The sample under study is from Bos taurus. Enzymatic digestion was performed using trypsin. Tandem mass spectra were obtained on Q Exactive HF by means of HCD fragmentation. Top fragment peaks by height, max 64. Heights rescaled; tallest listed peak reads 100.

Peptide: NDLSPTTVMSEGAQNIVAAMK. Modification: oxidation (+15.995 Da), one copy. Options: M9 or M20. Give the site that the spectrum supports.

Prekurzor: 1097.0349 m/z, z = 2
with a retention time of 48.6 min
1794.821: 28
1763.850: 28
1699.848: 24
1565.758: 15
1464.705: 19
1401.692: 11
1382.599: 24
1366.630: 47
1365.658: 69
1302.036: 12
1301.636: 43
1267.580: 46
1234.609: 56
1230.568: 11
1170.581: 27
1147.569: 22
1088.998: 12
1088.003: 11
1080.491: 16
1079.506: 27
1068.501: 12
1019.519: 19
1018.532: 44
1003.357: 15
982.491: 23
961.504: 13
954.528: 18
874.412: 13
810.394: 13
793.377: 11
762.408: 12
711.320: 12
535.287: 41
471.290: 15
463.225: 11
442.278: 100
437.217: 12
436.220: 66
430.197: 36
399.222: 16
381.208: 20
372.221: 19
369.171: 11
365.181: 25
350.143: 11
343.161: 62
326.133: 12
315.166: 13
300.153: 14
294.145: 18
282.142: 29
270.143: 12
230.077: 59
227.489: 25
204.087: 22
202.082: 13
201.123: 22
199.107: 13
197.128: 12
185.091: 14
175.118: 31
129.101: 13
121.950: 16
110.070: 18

A modification at M20 accounts for y4 at 436.220, y10 at 1018.532 and y12 at 1234.609, whereas one at M9 does not. Site: M20. Peptide: NDLSPTTVMSEGAQNIVAAM(ox)K.

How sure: 0.99
Fragment annotation:
| m/z | ion |
|---|---|
| 129.101 | y1-H2O |
| 185.091 | internal SP |
| 199.107 | internal PT |
| 201.123 | internal LS |
| 202.082 | a2 |
| 230.077 | b2 |
| 282.142 | internal PTT-H2O |
| 294.145 | y2 |
| 300.153 | internal PTT |
| 315.166 | a3 |
| 326.133 | b3-NH3 |
| 343.161 | b3 |
| 365.181 | y3 |
| 372.221 | y4-CH4SO |
| 399.222 | internal LSPT |
| 430.197 | b4 |
| 436.220 | y4 |
| 471.290 | y5-CH4SO |
| 535.287 | y5 |
| 711.320 | b7-H2O |
| 762.408 | y7 |
| 810.394 | b8-H2O |
| 954.528 | y10-CH4SO |
| 961.504 | y9 |
| 982.491 | y19^2+ |
| 1018.532 | y10 |
| 1088.003 | precursor-H2O^2+ |
| 1147.569 | y11 |
| 1234.609 | y12 |
| 1365.658 | y13 |
| 1464.705 | y14 |
| 1565.758 | y15 |
| 1763.850 | y17 |